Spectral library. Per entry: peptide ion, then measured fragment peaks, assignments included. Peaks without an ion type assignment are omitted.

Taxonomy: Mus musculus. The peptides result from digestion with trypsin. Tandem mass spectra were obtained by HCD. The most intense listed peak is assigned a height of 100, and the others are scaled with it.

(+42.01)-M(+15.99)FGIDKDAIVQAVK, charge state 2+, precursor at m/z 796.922
120.081=21 = imm(F)
129.102=36 = y1-H2O
130.086=22 = y1-NH3
147.113=46 = y1
200.102=13 = internal-QA
228.135=19 = internal-VQ
246.181=28 = y2
273.123=12 = b2-CH4SO
299.171=15 = internal-VQA
309.126=9 = a2
317.218=35 = y3
319.111=27 = b2-H2O
330.144=17 = b3-CH4SO
337.120=9 = b2
376.133=17 = b3-H2O
394.143=32 = b3
428.250=13 = y4-NH3
445.279=24 = y4
544.346=27 = y5
574.788=8 = b10^2+
628.860=12 = y12^2+
638.813=9 = b11^2+
657.428=9 = y6
674.328=9 = b12^2+
702.391=12 = y13^2+
728.471=19 = y7
764.920=35 = p-CH4SO^2+
787.918=100 = p-H2O^2+
843.493=32 = y8
918.399=9 = b8-H2O
936.404=15 = b8
971.596=19 = y9
1031.492=13 = b9-H2O
1049.500=20 = b9
1086.615=41 = y10
1148.563=14 = b10
1199.677=8 = y11
1256.726=29 = y12
Confidence in the match: fairly high, 85%

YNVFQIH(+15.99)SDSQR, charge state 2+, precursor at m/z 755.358
110.072=15 = imm(H)
120.081=36 = imm(F)
136.076=50 = imm(Y)
175.119=26 = y1
250.118=7 = a2
261.089=11 = b2-NH3
276.133=11 = internal-FQ
278.114=100 = b2
360.155=6 = b3-NH3
377.182=31 = b3
390.211=14 = y3
484.732=15 = y8-H2O^2+
485.226=12 = y8-NH3^2+
567.268=16 = y9^2+
592.269=7 = y5
728.296=6 = y6-NH3
745.315=21 = y6
858.406=32 = y7
968.458=5 = y8-H2O
969.444=11 = y8-NH3
986.464=35 = y8
1133.534=47 = y9
1232.597=13 = y10
Confidence in the match: fairly high, 90%